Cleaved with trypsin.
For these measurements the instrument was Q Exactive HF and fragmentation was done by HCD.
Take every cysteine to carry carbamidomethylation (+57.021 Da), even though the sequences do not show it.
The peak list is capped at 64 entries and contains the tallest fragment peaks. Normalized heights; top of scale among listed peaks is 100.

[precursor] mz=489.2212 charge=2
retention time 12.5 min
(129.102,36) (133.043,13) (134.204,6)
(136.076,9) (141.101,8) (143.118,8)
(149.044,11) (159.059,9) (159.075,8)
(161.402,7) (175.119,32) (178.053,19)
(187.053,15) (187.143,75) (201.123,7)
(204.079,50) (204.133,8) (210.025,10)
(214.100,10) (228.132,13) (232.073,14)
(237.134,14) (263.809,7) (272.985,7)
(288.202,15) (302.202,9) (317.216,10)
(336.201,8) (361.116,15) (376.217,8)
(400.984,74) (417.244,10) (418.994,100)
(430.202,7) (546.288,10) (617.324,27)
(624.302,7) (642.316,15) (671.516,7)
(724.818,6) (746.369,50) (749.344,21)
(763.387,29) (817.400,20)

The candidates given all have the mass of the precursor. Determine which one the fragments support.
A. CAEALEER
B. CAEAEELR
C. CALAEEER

B.

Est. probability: 99%
Marked peaks: 133.04 [a1], 175.12 [y1], 204.08 [a2], 232.07 [b2], 288.20 [y2], 361.12 [b3], 417.24 [y3], 546.29 [y4], 617.32 [y5], 746.37 [y6], 817.40 [y7]